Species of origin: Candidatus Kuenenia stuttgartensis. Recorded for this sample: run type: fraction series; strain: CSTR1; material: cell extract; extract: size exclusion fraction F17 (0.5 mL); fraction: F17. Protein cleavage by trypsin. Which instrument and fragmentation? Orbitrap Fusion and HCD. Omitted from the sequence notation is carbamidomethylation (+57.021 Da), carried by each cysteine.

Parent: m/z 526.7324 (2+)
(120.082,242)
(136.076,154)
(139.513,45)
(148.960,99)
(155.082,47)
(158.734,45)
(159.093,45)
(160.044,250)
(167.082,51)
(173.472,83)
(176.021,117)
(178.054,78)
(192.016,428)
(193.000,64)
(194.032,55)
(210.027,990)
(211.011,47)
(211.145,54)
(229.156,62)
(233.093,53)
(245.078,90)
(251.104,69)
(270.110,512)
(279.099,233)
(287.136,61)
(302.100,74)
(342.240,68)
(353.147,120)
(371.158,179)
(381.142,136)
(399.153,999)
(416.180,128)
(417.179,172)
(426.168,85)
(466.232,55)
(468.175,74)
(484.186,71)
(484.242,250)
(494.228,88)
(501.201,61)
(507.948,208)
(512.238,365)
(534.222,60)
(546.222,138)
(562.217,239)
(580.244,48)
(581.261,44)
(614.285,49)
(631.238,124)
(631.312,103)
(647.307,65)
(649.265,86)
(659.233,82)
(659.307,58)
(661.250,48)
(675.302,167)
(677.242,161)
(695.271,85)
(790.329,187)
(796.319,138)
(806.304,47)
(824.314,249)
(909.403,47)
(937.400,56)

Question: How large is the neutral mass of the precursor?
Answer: Using (m/z − 1.00728) × 2, the mass is 1051.450 Da.

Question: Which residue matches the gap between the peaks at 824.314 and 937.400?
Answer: The spacing comes out at 113.086. That corresponds to leucine or isoleucine (L/I), residue mass 113.084.

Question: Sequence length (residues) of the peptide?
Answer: It contains 9 residues.

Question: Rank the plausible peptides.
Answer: YDFPGDEIP
How sure: high, 99%
Other contenders: none

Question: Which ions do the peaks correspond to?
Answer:
m/z 512.238: y5-H2O
m/z 824.314: b7
m/z 120.082: immonium F
m/z 279.099: b2
m/z 136.076: immonium Y
m/z 796.319: a7
m/z 695.271: b6
m/z 426.168: b3
m/z 251.104: a2
m/z 229.156: y2
m/z 937.400: b8
m/z 211.145: y2-H2O
m/z 580.244: b5
m/z 909.403: a8
m/z 806.304: b7-H2O

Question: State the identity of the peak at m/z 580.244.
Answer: m/z 580.244 is labelled b5, which refers to the first 5 residues (YDFPG), charge 1+.